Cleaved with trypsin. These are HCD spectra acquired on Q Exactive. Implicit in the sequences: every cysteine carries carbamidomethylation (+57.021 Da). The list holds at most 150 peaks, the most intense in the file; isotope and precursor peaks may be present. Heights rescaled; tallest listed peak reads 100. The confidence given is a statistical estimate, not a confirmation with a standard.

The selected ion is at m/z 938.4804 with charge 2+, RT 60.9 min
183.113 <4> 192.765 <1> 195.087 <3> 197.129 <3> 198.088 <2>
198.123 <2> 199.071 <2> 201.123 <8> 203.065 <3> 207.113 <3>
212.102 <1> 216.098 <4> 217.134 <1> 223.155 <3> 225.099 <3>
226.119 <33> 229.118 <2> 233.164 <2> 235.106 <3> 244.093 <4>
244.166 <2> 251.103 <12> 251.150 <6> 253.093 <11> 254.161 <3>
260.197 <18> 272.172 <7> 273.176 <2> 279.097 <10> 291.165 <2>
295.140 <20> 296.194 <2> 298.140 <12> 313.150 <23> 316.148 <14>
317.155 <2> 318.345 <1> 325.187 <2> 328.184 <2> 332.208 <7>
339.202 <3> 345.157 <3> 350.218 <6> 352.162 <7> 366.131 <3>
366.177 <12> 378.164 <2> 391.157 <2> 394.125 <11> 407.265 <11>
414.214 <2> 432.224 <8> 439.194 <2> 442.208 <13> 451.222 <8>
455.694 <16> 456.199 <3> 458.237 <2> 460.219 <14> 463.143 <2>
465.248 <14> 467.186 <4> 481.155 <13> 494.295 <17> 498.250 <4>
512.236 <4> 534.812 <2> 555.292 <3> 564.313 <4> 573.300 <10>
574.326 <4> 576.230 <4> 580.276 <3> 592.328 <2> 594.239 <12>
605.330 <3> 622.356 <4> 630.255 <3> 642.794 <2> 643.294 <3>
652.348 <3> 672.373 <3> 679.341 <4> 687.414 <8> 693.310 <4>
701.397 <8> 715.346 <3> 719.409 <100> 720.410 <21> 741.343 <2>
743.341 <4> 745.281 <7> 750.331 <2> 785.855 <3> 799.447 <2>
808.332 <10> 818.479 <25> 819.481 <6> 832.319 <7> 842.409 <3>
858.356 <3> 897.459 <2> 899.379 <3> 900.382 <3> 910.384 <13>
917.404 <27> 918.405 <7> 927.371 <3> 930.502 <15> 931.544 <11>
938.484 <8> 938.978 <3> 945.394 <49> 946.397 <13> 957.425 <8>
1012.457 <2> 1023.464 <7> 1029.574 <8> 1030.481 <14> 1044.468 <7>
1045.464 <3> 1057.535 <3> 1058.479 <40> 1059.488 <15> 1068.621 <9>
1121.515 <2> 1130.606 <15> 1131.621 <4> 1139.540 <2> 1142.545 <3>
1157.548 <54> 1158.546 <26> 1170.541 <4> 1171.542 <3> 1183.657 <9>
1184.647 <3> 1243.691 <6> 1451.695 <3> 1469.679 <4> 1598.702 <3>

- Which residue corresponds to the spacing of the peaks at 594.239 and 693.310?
  The interval measures 99.071 and matches valine (V), residue mass 99.068.

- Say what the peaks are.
  260.197 [y2], 407.265 [y3], 494.295 [y4], 622.356 [y5], 719.409 [y6], 818.479 [y7], 1068.621 [y9], 534.812 [y9^2], 1183.657 [y10], 592.328 [y10^2], 201.123 [b2], 316.148 [b3], 594.239 [b5], 693.310 [b6], 808.332 [b7], 945.394 [b8], 1058.479 [b9], 1157.548 [b10], 1469.679 [b13], 605.330 [y5-NH3], 701.397 [y6-H2O], 183.113 [b2-H2O], 298.140 [b3-H2O], 576.230 [b5-H2O], 1139.540 [b10-H2O], 1451.695 [b13-H2O], 917.404 [a8], 1030.481 [a9], 938.484 [precursor^2], 197.129 [internal VP], 198.088 [internal QS-H2O], 198.123 [internal PQ-CO], 203.065 [internal SD], 207.113 [internal SF-CO], 216.098 [internal QS], 223.155 [internal HI-CO], 225.099 [internal DH-CO], 226.119 [internal PQ], 235.106 [internal SF], 251.103 [internal DY-CO], 251.150 [internal HI], 253.093 [internal DH], 279.097 [internal DY], 295.140 [internal PQS-H2O], 313.150 [internal PQS], 325.187 [internal VPQ], 350.218 [internal HIV], 352.162 [internal VDH], 366.131 [internal SDY], 366.177 [internal DHI], 378.164 [internal YDV], 394.125 [internal DYD], 460.219 [internal PQSF], 465.248 [internal VDHI], 467.186 [internal DVDH], 481.155 [internal SDYD], 573.300 [internal PQSFL], 317.155 [b3 M+1], 720.410 [y6 M+1], 819.481 [y7 M+1], 918.405 [a8 M+1], 938.978 [precursor^2 M+1], 946.397 [b8 M+1], 1059.488 [b9 M+1], 1158.546 [b10 M+1]

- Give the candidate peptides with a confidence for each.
  LSDYDVDHIVPQSFLK 0.99

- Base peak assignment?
  m/z 719.409 = y6; the last 6 residues (PQSFLK), charge 1+.